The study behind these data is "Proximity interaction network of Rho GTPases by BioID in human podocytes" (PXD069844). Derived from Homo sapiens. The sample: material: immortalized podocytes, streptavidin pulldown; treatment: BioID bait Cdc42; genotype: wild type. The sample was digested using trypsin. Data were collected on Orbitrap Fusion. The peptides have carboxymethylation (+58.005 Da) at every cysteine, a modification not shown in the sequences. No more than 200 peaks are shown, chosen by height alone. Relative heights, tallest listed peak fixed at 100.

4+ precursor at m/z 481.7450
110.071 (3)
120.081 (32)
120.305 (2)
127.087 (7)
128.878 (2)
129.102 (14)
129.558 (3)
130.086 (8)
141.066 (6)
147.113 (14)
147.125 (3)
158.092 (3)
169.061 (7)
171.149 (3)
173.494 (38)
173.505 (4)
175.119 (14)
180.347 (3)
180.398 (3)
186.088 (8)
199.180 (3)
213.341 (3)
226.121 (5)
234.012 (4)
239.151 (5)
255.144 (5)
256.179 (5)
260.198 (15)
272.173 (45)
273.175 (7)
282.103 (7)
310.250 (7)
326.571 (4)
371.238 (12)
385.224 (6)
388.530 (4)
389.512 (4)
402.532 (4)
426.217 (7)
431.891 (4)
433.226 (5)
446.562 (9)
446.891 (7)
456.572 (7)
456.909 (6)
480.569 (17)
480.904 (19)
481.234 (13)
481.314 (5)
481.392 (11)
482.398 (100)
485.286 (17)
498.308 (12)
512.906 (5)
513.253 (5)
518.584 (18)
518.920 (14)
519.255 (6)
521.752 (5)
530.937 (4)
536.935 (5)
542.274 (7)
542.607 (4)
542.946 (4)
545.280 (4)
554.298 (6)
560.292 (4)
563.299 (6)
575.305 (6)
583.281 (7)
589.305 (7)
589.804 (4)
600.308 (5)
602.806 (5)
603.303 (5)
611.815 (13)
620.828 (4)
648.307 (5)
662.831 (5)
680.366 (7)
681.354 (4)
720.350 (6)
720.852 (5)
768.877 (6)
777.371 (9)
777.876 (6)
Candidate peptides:
* VRELLEQISAFDNVPR with a calcium ion in place of two protons (+37.947 Da); the site is not settled: strong, 90%
Protein's organism: Homo sapiens
Measured neutral mass: 1922.951 Da
Ions assigned: y1 175.119; y2 272.173; y3 371.238; y4 485.286; y5 600.308; b2 256.179; b3 385.224; b4 498.308; b10 2+ 589.305; b11 2+ 662.831; b12 2+ 720.350; b13 2+ 777.371; y1-NH3 158.092; y2-NH3 255.144; y5-NH3 583.281; b2-NH3 239.151; b2-NH3 2+ 120.081; b9-NH3 2+ 545.280; y2 M+1 273.175; b10 2+ M+1 589.804; b12 2+ M+1 720.852; b13 2+ M+1 777.876